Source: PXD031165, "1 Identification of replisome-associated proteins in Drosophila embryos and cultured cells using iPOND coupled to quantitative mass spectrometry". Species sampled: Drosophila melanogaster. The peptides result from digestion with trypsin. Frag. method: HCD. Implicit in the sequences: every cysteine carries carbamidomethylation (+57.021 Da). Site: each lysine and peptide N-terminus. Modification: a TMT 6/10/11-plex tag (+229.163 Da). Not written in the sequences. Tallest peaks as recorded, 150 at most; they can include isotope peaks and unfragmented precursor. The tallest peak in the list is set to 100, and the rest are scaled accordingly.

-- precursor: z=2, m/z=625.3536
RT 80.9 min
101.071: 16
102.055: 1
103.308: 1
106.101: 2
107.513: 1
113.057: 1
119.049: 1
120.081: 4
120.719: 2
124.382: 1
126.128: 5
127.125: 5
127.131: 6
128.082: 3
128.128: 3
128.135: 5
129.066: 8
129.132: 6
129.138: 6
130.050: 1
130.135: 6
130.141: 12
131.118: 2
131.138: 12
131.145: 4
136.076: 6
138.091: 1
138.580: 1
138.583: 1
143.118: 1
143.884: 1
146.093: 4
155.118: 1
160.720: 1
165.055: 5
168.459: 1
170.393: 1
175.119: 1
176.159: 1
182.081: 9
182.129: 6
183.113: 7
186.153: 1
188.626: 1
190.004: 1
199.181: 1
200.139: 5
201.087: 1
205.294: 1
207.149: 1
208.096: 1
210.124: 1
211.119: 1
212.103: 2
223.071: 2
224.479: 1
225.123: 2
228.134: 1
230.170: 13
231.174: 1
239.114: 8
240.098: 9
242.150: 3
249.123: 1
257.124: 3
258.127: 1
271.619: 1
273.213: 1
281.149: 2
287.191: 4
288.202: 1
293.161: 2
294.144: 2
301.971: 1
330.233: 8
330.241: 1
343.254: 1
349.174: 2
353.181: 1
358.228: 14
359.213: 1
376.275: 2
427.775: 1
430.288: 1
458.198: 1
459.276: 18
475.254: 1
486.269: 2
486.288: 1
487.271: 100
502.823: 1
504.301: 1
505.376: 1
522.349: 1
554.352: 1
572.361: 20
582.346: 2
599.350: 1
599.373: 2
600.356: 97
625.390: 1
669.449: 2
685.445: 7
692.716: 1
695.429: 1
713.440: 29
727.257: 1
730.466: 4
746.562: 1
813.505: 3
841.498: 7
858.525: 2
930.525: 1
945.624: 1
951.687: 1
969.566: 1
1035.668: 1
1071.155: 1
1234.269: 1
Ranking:
#1 GAELLQQVY (confident, 99%)
Molecular formula: C54[13C]4H93N12[15N]O17; Calculated monoisotopic mass: 1248.6917 Da; Precursor error: +0.8 ppm; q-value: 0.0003; Species: Drosophila melanogaster; Termini: one end was not made by the enzyme; Residues the ladder does not order: none
Identified fragments:
y1 +Y 182.081
y2 +V 281.149
b1 +G 287.191
b2 +A 358.228
b3 +E 487.271
b4 +L 600.356
b5 +L 713.440
b6 +Q 841.498
b4-H2O 582.346
b5-H2O 695.429
a2 330.233
a3 459.276
a4 572.361
a5 685.445
a6 813.505
int. QV-CO 200.139
int. AE 201.087
int. QV 228.134
int. LQ 242.150
int. QQ 257.124
Q immonium 101.071
E immonium 102.055
Y immonium 136.076
whole tag 230.170
reporter ion 126.128
reporter ion 127.125
reporter ion 127.131
reporter ion 128.128
reporter ion 128.135
reporter ion 129.132
reporter ion 129.138
reporter ion 130.135
reporter ion 130.141
reporter ion 131.138
reporter ion 131.145
whole tag iso1 231.174
int. QQ iso1 258.127